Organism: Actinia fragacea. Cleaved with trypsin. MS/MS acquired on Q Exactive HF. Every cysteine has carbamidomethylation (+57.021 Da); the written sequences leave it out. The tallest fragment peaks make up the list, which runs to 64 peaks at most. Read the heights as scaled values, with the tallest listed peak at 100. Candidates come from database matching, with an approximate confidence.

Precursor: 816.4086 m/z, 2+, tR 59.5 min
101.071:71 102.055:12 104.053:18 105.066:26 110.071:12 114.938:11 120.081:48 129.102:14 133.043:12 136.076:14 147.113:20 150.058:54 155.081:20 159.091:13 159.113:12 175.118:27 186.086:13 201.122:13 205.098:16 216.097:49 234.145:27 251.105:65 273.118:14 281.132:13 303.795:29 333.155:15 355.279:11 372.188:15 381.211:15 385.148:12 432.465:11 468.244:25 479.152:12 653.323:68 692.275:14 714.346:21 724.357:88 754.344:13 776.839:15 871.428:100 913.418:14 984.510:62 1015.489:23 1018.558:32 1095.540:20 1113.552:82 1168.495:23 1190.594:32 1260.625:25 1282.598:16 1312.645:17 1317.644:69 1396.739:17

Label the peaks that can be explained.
{"y1 +K": 147.113, "y2 +S": 234.145, "y3 +F": 381.211, "y4 +S": 468.244, "y6 +GQ": 653.323, "y7 +A": 724.357, "y8 +F": 871.428, "y9 +L": 984.510, "y10 +E": 1113.552, "y11 +F": 1260.625, "y12 +G": 1317.644, "b4": 372.188, "y1-H2O": 129.102, "y10-H2O": 1095.540, "y13-H2O(2+)": 714.346, "a2": 159.113, "int(QG)": 186.086, "int(GF)": 205.098, "int(SQ)": 216.097, "int(SQG)": 273.118, "int(QGF)": 333.155, "Imm-Q": 101.071, "Imm-E": 102.055, "Imm-F": 120.081}

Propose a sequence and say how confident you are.
VSQGFELFAGQSFSK
Conf.: firm

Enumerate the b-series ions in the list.
b4.